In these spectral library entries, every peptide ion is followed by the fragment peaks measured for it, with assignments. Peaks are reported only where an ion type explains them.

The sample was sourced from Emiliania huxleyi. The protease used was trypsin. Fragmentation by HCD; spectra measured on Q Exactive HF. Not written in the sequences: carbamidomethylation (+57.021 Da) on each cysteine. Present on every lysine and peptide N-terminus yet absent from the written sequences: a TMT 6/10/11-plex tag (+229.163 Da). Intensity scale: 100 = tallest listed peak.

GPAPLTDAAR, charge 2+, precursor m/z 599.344
112.087 ... 3 = imm R-NH3; 157.108 ... 2 = y1-H2O; 158.093 ... 13 = y1-NH3
175.119 ... 42 = y1; 229.130 ... 4 = y2-NH3; 230.170 ... 100 = intact tag
259.197 ... 6 = a1; 287.192 ... 13 = b1; 294.181 ... 4 = int. PLT-H2O
300.167 ... 2 = y3-NH3; 312.192 ... 2 = int. PLT; 317.193 ... 31 = y3
384.244 ... 3 = b2; 427.219 ... 6 = int. PLTD; 427.287 ... 12 = a3
455.282 ... 25 = b3; 637.424 ... 4 = a5; 665.418 ... 4 = b5
743.404 ... 3 = y7; 881.493 ... 10 = b7; 911.494 ... 4 = y9
952.531 ... 2 = b8
Probability: 0.99

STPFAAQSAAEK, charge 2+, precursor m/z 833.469
120.081 ... 3 = imm F; 217.134 ... 6 = int. PF-CO; 230.170 ... 100 = intact tag
245.129 ... 5 = int. PF; 289.208 ... 12 = a1; 316.166 ... 6 = int. PFA
317.203 ... 26 = b1; 376.276 ... 48 = y1; 387.203 ... 2 = int. PFAA
390.255 ... 15 = a2; 400.240 ... 7 = b2-H2O; 418.250 ... 22 = b2
487.308 ... 2 = a3; 505.319 ... 9 = y2; 576.356 ... 9 = y3
634.376 ... 6 = a4; 647.393 ... 7 = y4; 662.372 ... 10 = b4
705.414 ... 4 = a5; 733.408 ... 7 = b5; 734.426 ... 7 = y5
804.445 ... 4 = b6; 845.457 ... 2 = y6-NH3; 862.481 ... 3 = y6
932.505 ... 4 = b7; 933.519 ... 7 = y7; 1004.557 ... 5 = y8
1019.534 ... 2 = b8; 1248.680 ... 4 = y10
Probability: 0.99

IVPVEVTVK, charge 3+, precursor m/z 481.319
102.055 ... 8 = imm E; 230.171 ... 67 = intact tag; 315.260 ... 11 = a1
326.171 ... 18 = int. PVE; 343.255 ... 27 = b1; 359.249 ... 4 = y1-NH3
376.276 ... 100 = y1; 414.328 ... 4 = a2; 442.323 ... 60 = b2
475.345 ... 23 = y2; 576.392 ... 17 = y3; 610.449 ... 4 = a4
638.444 ... 15 = b4; 767.487 ... 12 = b5
Probability: 0.99

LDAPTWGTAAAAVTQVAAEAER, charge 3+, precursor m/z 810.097
115.087 ... 8 = int. AA-CO; 143.082 ... 9 = int. AA; 155.082 ... 6 = int. TA-H2O
158.093 ... 9 = y1-NH3; 159.092 ... 100 = imm W; 173.092 ... 8 = int. TA
175.119 ... 41 = y1; 201.087 ... 10 = int. AE; 212.103 ... 11 = int. TQ-H2O
214.119 ... 6 = int. AAA; 230.114 ... 13 = int. TQ; 230.171 ... 17 = intact tag
244.129 ... 5 = int. TAA; 272.125 ... 5 = int. AAE; 304.162 ... 7 = y2
343.255 ... 8 = b1; 375.199 ... 27 = y3; 458.282 ... 43 = b2
504.242 ... 10 = y4; 529.319 ... 51 = b3; 575.279 ... 19 = y5
626.372 ... 6 = b4; 646.316 ... 23 = y6; 709.409 ... 30 = b5-H2O
727.419 ... 49 = b5; 745.385 ... 12 = y7; 873.443 ... 5 = y8
913.499 ... 10 = b6; 970.522 ... 7 = b7; 974.492 ... 13 = y9
1053.557 ... 7 = b8-H2O
Probability: 0.99

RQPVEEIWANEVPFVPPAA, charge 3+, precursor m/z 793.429
120.081 ... 21 = imm F; 141.102 ... 18 = int. PA-CO; 159.092 ... 11 = imm W
161.092 ... 7 = y2; 167.118 ... 3 = int. PP-CO; 169.097 ... 35 = int. PA
169.134 ... 3 = int. PV-CO; 195.113 ... 11 = int. PP; 197.129 ... 5 = int. PV
217.134 ... 16 = int. PF-CO; 226.082 ... 3 = int. NE-H2O; 230.171 ... 50 = intact tag
244.093 ... 2 = int. NE; 245.129 ... 11 = int. PF; 258.145 ... 57 = y3
266.150 ... 8 = int. PPA; 355.198 ... 100 = y4; 420.251 ... 3 = b5++
484.773 ... 6 = b6++; 541.315 ... 5 = b7++; 634.354 ... 4 = b8++
669.872 ... 3 = b9++; 726.895 ... 5 = b10++; 791.416 ... 5 = b11++
968.537 ... 4 = b6
Probability: 0.99

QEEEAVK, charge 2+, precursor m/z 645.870
230.171 ... 100 = intact tag; 330.234 ... 9 = a1; 358.229 ... 12 = b1
359.249 ... 1 = y1-NH3; 376.276 ... 32 = y1; 459.277 ... 4 = a2
475.345 ... 7 = y2; 487.272 ... 9 = b2; 546.382 ... 12 = y3
588.320 ... 2 = a3; 616.315 ... 6 = b3; 675.424 ... 2 = y4
717.362 ... 2 = a4; 745.358 ... 8 = b4; 804.467 ... 3 = y5
816.394 ... 9 = b5; 915.460 ... 4 = b6; 933.514 ... 2 = y6
Probability: 0.99